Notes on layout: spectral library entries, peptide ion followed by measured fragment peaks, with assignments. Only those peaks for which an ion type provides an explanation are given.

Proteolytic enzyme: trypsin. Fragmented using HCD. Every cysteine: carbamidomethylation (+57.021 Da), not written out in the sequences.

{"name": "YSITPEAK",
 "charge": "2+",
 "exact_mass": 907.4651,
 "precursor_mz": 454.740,
 "mzs": [745.411, 658.377, 545.291, 444.244, 426.235, 346.176, 298.141, 251.102, 227.102, 223.107, 218.150, 215.138, 201.123, 199.108, 147.112],
 "intensities": [47, 26, 39, 100, 5, 5, 23, 17, 16, 43, 34, 5, 16, 5, 16],
 "ann": ["y7", "y6", "y5", "y4", "y4-H2O", "b3-H2O", "int. PEA", "b2", "int. PE", "a2", "y2", "int. IT", "y2-NH3", "int. TP", "y1"]}
Reliability: very high

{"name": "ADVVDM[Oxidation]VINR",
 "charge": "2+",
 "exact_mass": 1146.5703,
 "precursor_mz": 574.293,
 "mzs": [897.513, 862.444, 798.447, 763.376, 699.378, 648.349, 584.354, 501.315, 402.246, 327.203, 289.163, 286.140, 258.145, 187.072, 175.119, 159.076],
 "intensities": [7, 49, 73, 80, 100, 32, 31, 22, 29, 11, 24, 46, 16, 23, 18, 12],
 "ann": ["y8-CH4SO", "y7", "y7-CH4SO", "y6", "y6-CH4SO", "y5", "y5-CH4SO", "y4", "y3", "int. VIN", "y2", "b3", "a3", "b2", "y1", "a2"]}
Reliability: very high

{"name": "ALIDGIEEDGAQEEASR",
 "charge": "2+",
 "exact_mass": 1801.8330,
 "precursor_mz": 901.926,
 "mzs": [1505.653, 1390.615, 1333.577, 1220.500, 1202.497, 1091.449, 962.418, 847.394, 719.332, 591.274, 470.261, 462.233, 333.187, 298.214, 286.140, 244.093, 229.118, 185.129, 157.134],
 "intensities": [38, 39, 8, 100, 9, 45, 38, 60, 10, 6, 23, 20, 8, 6, 18, 5, 4, 36, 12],
 "ann": ["y14", "y13", "y12", "y11", "y11-H2O", "y10", "y9", "y8", "y6", "y5", "b5", "y4", "y3", "b3", "int. IDG", "int. DGA", "int. ID", "b2", "a2"]}
Reliability: very high